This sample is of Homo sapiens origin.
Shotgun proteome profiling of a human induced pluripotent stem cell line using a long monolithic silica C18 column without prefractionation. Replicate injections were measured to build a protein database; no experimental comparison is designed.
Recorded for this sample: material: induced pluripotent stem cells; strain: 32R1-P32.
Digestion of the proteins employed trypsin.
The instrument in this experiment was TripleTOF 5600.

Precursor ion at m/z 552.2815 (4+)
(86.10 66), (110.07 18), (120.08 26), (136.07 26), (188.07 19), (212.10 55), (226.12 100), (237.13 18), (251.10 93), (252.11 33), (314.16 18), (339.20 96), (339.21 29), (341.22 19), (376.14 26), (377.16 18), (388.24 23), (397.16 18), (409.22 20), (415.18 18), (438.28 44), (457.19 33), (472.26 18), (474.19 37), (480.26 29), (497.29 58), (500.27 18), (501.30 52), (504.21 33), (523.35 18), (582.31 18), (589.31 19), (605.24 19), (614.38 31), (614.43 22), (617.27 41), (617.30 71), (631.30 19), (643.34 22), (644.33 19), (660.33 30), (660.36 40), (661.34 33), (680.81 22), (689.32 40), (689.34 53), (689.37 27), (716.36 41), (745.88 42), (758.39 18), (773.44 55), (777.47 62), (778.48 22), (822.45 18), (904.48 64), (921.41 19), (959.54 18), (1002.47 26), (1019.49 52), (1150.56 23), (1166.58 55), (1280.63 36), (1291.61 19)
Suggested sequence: DYPQLVLPNFDMLYNHVK - 99%
Molecular formula: C103H152N24O28S
Backbone bonds with an ion: 13 of 17
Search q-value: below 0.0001
Source protein: Exportin-5 (XPO5, Q9HAV4)
Protein positions: 614-631
Protein's organism: Homo sapiens
Measured neutral mass: 2205.097 Da
Labelled peaks:
internal PQ 226.12
a2 251.10
b5 617.30
imm(L/I) 86.10
y7 904.48
y4 497.29
y6 773.44
y9 1166.58
y11²⁺ 689.34
y8 1019.49
y12²⁺ 745.88
b6 716.36
y5 660.36
y10 1280.63
b4 504.21
y4-NH3 480.26
b3 376.14
y8-NH3 1002.47
y16³⁺ 643.34
y11-NH3²⁺ 680.81
internal PNFDM 605.24